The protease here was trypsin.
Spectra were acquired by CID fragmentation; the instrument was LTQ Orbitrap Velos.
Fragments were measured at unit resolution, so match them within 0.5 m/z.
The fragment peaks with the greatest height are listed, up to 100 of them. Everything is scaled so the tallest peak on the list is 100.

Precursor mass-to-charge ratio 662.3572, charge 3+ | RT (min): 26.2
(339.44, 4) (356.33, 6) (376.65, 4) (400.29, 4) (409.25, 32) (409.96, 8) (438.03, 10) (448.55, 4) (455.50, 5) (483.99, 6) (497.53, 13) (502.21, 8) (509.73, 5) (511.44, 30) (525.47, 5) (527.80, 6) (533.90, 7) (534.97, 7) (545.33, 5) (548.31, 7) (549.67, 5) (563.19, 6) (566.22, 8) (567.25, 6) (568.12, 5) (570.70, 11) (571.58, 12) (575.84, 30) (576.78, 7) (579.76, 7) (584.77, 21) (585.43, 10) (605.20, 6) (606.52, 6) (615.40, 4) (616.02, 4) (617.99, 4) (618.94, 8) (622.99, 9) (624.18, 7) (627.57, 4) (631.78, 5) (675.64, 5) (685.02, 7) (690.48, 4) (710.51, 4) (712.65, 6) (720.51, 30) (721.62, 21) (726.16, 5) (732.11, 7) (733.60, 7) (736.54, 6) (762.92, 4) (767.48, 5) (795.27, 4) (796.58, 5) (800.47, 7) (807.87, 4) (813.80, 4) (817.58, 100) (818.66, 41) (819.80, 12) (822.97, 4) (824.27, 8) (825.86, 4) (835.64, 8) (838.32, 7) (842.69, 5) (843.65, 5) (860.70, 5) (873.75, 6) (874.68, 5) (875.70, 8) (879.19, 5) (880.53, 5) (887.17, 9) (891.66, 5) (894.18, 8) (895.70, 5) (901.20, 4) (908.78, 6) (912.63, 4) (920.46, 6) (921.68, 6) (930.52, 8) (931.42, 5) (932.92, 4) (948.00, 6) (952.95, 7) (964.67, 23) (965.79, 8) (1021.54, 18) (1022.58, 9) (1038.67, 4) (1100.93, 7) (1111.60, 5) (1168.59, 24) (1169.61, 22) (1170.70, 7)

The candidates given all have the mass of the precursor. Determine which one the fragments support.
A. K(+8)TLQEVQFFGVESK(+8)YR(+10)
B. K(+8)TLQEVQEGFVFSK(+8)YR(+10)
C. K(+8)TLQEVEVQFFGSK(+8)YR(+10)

K(+8)TLQEVQEGFVFSK(+8)YR(+10), listed as B.

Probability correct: 95%
Peak assignments: 571.58 -> y4; 817.58 -> y6; 409.25 -> y6^2; 575.84 -> y9^2; 835.64 -> b7; 1168.59 -> b10; 584.77 -> b10^2; 511.44 -> y8^2 or b9^2; 964.67 -> y7 or b8; 1021.54 -> y8 or b9; 818.66 -> y6 isotope; 1169.61 -> b10 isotope